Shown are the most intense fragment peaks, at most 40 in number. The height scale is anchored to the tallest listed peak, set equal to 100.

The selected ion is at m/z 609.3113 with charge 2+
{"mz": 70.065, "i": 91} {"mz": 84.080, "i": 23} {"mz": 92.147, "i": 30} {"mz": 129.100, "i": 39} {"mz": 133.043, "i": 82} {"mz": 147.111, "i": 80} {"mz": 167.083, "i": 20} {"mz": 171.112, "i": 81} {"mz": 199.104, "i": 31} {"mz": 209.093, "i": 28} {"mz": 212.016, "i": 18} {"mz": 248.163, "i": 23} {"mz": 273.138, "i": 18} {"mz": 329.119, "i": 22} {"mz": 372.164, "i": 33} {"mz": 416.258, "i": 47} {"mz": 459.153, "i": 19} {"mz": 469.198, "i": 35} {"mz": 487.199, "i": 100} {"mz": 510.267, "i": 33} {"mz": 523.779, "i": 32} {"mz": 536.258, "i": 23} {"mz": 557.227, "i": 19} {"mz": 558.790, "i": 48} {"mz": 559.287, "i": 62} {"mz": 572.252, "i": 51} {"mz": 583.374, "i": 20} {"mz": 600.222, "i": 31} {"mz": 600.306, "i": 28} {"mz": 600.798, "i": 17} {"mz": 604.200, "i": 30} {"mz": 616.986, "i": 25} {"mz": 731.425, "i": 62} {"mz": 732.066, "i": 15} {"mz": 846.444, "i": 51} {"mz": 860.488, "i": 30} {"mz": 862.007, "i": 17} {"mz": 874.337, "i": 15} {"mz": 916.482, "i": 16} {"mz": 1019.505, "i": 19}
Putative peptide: TPC[+57.0215]GAPSVTVTK
Match confidence: 0.90
Mods: carbamidomethylation on C3
Chemical formula: C51H88N14O18S
Share of listed intensity explained: 56%
Backbone bonds with an ion: 5 of 11
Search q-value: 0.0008
Source protein: Outer dense fiber protein 2 (ODF2, A0A3Q2H439)
Organism: Equus caballus
Precursor neutral mass: 1216.608 Da
Order not fixed by the main ion series: C3-A5, P6-V10
Fragment ions: {"70.065": "imm(P)", "84.080": "imm(K-NH3)", "129.100": "y1-H2O", "133.043": "imm(C(cam))", "147.111": "y1", "171.112": "a2", "199.104": "b2", "248.163": "y2", "487.199": "b5", "510.267": "y10++", "558.790": "y11++", "559.287": "y11++ isotope", "600.306": "parent-H2O++", "600.798": "parent-NH3++", "731.425": "y7", "1019.505": "y10"}

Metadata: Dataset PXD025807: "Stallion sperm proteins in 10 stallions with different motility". The sample comes from Equus caballus. Conditions of this sample: material: spermatozoa; method: reversed-phase UHPLC, positive ESI, Q-TOF, auto MS/MS, label-free. The proteins had been digested by trypsin. The technique used to fragment the peptides was CID.